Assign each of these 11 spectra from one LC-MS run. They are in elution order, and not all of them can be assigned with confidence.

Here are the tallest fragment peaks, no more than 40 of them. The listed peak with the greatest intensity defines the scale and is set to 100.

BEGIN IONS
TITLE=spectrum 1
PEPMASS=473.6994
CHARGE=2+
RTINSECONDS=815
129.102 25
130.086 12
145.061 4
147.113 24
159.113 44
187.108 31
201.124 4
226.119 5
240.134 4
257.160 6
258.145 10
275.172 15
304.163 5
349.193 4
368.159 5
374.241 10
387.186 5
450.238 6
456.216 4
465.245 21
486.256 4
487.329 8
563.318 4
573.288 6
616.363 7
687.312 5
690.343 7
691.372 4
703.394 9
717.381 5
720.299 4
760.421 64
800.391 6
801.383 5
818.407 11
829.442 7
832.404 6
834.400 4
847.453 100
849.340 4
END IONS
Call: PEDWDER - tentative, 55%
Ion assignments:
* 304.163 = y2
* 720.299 = y5
* 849.340 = y6

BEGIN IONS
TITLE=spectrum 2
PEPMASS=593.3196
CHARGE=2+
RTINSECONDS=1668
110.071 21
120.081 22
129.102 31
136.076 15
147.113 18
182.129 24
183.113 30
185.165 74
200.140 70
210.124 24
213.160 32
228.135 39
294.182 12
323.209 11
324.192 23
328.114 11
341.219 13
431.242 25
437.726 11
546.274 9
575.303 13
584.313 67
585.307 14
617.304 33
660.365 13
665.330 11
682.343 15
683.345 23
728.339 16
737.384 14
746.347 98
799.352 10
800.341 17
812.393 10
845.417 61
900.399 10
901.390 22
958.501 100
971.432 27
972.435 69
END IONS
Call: QVLVEADHFK - firm, 99%
Bond coverage: 8 of 9 | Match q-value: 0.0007 | Organism: Mus musculus | Termini: one end was not made by the enzyme
Ion assignments:
* 147.113 = y1
* 294.182 = y2
* 431.242 = y3
* 546.274 = y4
* 617.304 = y5
* 746.347 = y6
* 845.417 = y7
* 958.501 = y8
* 228.135 = b2
* 341.219 = b3
* 129.102 = y1-H2O
* 728.339 = y6-H2O
* 210.124 = b2-H2O
* 323.209 = b3-H2O
* 324.192 = b3-NH3
* 737.384 = b7-H2O
* 437.726 = b8-H2O++
* 200.140 = a2
* 584.313 = precursor-H2O++
* 185.165 = VL-CO internal
* 213.160 = VL internal
* 110.071 = imm H
* 120.081 = imm F

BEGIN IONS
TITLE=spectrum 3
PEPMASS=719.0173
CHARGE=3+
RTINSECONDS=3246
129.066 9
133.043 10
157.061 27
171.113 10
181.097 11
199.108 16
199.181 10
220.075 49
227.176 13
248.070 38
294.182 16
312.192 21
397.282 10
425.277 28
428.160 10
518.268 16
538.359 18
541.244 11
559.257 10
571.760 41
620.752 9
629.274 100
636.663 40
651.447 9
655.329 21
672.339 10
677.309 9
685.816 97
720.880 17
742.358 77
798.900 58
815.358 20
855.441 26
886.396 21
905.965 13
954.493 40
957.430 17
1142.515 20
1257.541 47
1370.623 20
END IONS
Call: C[Carbamidomethyl]SPTLLLLN[Deamidated]GQAAC[Carbamidomethyl]HSAQGR - firm, 99%
Bond coverage: 13 of 19 | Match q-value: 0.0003 | Organism: Mus musculus
Ion assignments:
* 518.268 = y5
* 655.329 = y6
* 815.358 = y7
* 886.396 = y8
* 957.430 = y9
* 1142.515 = y11
* 571.760 = y11++
* 1257.541 = y12
* 629.274 = y12++
* 1370.623 = y13
* 685.816 = y13++
* 742.358 = y14++
* 798.900 = y15++
* 855.441 = y16++
* 905.965 = y17++
* 954.493 = y18++
* 636.663 = y18+++
* 248.070 = b2
* 559.257 = b5
* 672.339 = b6
* 677.309 = y13-NH3++
* 428.160 = b4-H2O
* 541.244 = b5-H2O
* 133.043 = a1
* 220.075 = a2
* 171.113 = PT-CO internal
* 181.097 = PT-H2O internal
* 199.108 = PT internal
* 199.181 = LL-CO internal
* 227.176 = LL internal
* 294.182 = PTL-H2O internal
* 312.192 = PTL internal
* 425.277 = PTLL internal
* 538.359 = PTLLL internal
* 651.447 = PTLLLL internal

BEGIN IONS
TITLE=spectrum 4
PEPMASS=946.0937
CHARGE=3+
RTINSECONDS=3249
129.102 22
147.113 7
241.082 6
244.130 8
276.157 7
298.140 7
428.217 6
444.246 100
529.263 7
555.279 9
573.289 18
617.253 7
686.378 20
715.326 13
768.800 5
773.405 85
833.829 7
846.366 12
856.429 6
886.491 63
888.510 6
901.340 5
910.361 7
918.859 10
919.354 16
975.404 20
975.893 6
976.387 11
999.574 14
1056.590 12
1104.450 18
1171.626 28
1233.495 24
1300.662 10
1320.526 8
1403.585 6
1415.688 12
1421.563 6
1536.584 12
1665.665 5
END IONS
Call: KDPSTGEMEEESTDEN[Deamidated]GLLSLEPAEK - firm, 99%
Bond coverage: 21 of 25 | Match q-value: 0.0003 | Organism: Mus musculus
Ion assignments:
* 147.113 = y1
* 276.157 = y2
* 444.246 = y4
* 573.289 = y5
* 686.378 = y6
* 773.405 = y7
* 886.491 = y8
* 999.574 = y9
* 1056.590 = y10
* 1171.626 = y11
* 1300.662 = y12
* 1415.688 = y13
* 244.130 = b2
* 428.217 = b4
* 529.263 = b5
* 715.326 = b7
* 846.366 = b8
* 975.404 = b9
* 1104.450 = b10
* 1233.495 = b11
* 617.253 = b11++
* 1320.526 = b12
* 1421.563 = b13
* 1536.584 = b14
* 768.800 = b14++
* 1665.665 = b15
* 919.354 = b17++
* 975.893 = b18++
* 129.102 = y1-H2O
* 555.279 = y5-H2O
* 1403.585 = b13-H2O
* 298.140 = EPA internal
* 976.387 = b18++ M+1

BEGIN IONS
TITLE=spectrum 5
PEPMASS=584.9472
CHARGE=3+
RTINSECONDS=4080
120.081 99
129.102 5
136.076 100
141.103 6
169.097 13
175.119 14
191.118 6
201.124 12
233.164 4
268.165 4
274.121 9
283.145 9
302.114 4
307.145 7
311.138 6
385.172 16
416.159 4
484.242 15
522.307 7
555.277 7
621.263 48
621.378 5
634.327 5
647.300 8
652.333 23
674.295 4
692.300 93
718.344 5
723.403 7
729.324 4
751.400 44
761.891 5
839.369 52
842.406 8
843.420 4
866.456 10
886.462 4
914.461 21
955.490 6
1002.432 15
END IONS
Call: APVPTGEVYFAD[Dehydrated]SFDR - speculative, 30%; else APVPTGEVYFADSFD[Dehydrated]R - speculative, 30%; else APVPTGEVYFADS[Dehydrated]FDR - speculative, 30%
The fragments leave the site open.
Organism: Mus musculus
Ion assignments (top candidate):
* 175.119 = y1
* 621.263 = y5
* 311.138 = y5++
* 692.300 = y6
* 839.369 = y7
* 1002.432 = y8
* 169.097 = b2
* 268.165 = b3
* 652.333 = b7
* 751.400 = b8
* 914.461 = b9
* 674.295 = y6-H2O
* 141.103 = a2
* 723.403 = a8
* 886.462 = a9
* 385.172 = PTGE internal
* 484.242 = PTGEV internal
* 647.300 = PTGEVY internal
* 120.081 = imm F
* 136.076 = imm Y

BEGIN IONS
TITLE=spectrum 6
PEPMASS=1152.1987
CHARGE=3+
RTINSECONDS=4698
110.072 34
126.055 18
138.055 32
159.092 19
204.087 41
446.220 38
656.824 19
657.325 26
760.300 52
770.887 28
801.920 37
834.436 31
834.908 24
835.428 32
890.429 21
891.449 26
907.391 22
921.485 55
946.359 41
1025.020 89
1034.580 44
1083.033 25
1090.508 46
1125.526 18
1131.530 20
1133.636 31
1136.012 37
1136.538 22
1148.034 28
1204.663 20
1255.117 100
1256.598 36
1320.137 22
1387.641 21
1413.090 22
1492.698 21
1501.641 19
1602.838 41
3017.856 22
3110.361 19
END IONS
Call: GEPSTSEEEPTFDPGYEPDWAVISTVRPQPH - tentative, 60%
Ion assignments:
* 921.485 = y8
* 1034.580 = y9
* 1133.636 = y10
* 1204.663 = y11
* 1602.838 = y14
* 801.920 = y14++
* 1025.020 = y18++
* 1255.117 = y22++
* 946.359 = b9
* 110.072 = imm H
* 159.092 = imm W

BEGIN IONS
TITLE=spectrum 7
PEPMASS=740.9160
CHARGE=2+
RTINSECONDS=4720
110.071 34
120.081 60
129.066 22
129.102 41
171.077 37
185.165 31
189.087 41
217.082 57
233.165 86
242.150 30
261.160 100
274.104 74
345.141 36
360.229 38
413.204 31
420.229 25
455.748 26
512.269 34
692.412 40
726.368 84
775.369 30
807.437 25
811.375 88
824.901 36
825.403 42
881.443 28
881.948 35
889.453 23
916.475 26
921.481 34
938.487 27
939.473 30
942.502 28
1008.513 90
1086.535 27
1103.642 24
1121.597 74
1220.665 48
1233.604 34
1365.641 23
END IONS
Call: FIVLSNN[Deamidated]YLQIR - firm, 98%
Bond coverage: 6 of 11 | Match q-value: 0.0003 | Organism: Mus musculus
Ion assignments:
* 692.412 = y5
* 807.437 = y6
* 921.481 = y7
* 1008.513 = y8
* 1121.597 = y9
* 1220.665 = y10
* 261.160 = b2
* 360.229 = b3
* 233.165 = a2
* 120.081 = imm F

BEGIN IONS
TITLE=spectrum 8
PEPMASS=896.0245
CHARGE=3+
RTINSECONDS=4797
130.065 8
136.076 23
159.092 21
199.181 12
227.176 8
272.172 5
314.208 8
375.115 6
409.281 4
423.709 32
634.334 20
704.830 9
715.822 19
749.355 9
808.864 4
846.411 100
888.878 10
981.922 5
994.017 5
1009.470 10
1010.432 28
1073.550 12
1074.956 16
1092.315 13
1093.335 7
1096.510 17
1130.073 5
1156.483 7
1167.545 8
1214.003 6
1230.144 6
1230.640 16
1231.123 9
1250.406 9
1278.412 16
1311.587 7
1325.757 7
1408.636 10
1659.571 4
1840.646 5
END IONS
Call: unidentified

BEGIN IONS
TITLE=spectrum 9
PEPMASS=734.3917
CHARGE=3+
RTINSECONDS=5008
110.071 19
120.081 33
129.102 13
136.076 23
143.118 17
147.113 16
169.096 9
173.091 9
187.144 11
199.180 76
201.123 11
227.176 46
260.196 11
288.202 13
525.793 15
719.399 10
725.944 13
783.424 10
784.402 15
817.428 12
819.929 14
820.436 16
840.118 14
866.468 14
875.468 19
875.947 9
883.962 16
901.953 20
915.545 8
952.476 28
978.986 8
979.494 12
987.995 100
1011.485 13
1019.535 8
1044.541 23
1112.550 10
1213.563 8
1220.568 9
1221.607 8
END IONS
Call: unknown

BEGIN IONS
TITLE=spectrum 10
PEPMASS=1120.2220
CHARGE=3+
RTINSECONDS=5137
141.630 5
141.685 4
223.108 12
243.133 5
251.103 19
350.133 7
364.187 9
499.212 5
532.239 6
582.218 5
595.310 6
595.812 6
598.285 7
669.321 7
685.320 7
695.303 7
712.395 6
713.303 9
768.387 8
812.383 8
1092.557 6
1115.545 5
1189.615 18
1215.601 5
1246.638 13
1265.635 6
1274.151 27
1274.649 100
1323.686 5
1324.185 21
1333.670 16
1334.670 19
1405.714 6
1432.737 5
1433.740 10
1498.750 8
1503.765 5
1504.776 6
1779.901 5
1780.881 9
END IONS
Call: SYIEGYVPSQADVAVFEAVSGPPPADLCHALR - good, 90%
Bond coverage: 13 of 31 | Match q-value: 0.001 | Organism: Mus musculus
Ion assignments:
* 712.395 = y6
* 1092.557 = y10
* 1189.615 = y11
* 595.310 = y11++
* 1246.638 = y12
* 1333.670 = y13
* 1432.737 = y14
* 1503.765 = y15
* 1779.901 = y17
* 1274.151 = y25++
* 1323.686 = y26++
* 1433.740 = y28++
* 251.103 = b2
* 364.187 = b3
* 713.303 = b6
* 812.383 = b7
* 1265.635 = y25-NH3++
* 532.239 = b5-H2O
* 695.303 = b6-H2O
* 223.108 = a2
* 685.320 = a6
* 243.133 = IE internal
* 350.133 = EGY internal
* 499.212 = PSQAD internal
* 598.285 = PSQADV internal
* 595.812 = y11++ M+1
* 1334.670 = y13 M+1
* 1504.776 = y15 M+1

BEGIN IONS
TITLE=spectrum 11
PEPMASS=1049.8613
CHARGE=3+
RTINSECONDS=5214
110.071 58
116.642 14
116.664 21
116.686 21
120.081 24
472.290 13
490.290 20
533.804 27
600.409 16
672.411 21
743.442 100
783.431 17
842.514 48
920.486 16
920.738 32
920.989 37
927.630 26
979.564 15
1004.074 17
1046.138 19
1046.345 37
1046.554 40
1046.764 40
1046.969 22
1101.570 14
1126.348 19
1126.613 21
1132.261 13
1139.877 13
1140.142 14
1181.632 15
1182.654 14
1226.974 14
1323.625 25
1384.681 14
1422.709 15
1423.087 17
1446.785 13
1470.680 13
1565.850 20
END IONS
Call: LVTVHQGESEDGAFTEC[Carbamidomethyl]NNMTLINLLLK selected as M+1 - tentative, 60%
Ion assignments:
* 600.409 = y5
* 927.630 = y8
* 1446.785 = y12
* 1323.625 = b13
* 1470.680 = b14
* 110.071 = imm H
* 120.081 = imm F

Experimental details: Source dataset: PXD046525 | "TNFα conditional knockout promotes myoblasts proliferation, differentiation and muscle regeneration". Biological source: Mus musculus. Proteins were digested with trypsin. Tandem mass spectra were obtained on Orbitrap Exploris 480 by means of HCD fragmentation.